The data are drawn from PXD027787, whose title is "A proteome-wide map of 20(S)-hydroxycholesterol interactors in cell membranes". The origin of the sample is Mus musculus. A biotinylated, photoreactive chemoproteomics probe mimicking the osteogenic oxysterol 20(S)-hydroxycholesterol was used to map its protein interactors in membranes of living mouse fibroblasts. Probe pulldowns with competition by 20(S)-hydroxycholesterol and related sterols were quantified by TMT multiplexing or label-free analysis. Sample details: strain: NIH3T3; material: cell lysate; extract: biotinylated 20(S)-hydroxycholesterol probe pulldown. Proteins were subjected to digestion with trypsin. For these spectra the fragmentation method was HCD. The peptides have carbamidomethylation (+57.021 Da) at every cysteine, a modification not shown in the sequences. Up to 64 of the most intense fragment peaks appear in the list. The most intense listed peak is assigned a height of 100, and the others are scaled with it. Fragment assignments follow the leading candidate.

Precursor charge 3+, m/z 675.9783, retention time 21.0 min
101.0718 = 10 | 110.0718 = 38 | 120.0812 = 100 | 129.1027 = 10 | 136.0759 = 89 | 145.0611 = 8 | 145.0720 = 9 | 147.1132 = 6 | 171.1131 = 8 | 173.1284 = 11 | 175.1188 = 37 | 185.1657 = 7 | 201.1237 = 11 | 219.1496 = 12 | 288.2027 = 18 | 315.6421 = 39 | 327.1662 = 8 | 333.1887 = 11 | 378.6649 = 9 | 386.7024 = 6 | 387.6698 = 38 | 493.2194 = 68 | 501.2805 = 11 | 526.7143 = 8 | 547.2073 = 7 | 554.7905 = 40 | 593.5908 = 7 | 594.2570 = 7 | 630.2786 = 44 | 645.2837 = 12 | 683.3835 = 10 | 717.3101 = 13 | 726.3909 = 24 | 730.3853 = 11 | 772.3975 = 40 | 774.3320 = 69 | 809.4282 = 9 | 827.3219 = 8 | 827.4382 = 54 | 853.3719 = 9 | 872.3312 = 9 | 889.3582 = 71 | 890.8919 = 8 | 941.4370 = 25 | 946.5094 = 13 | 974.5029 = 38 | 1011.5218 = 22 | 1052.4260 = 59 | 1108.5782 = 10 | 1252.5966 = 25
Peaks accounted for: {"Imm-Q": 101.0718, "Imm-H": 110.0718, "Imm-F": 120.0812, "Imm-Y": 136.0759, "b1": 145.0611, "internal SL-CO": 173.1284, "y1": 175.1188, "internal SL": 201.1237, "y5^2": 315.6421, "b3-H2O": 327.1662, "y3": 333.1887, "y7-H2O^2": 378.6649, "y7^2": 387.6698, "y4": 493.2194, "b4": 501.2805, "y9^2": 526.7143, "y5": 630.2786, "y6": 717.3101, "b6": 726.3909, "y7": 774.3320, "b7-H2O": 809.4282, "b7": 827.4382, "y8-NH3": 872.3312, "y8": 889.3582, "b15^2": 890.8919, "y16^2": 941.4370, "a8": 946.5094, "b8": 974.5029, "y9": 1052.4260, "b10": 1252.5966}
Suggested sequence: (carb)-TSLRPQTFYDGSHCSAR [probable]
Modifications: carbamylation on the N-terminus
Formula: C84H128N28O29S
Calculated monoisotopic mass: 2024.9123 Da
Mass error: +0.4 ppm
Explained intensity: 79%
Bonds covered: 13 of 16
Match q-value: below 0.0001
Protein: S-methyl-5'-thioadenosine phosphorylase (Mtap, Q9CQ65)
Protein's organism: Mus musculus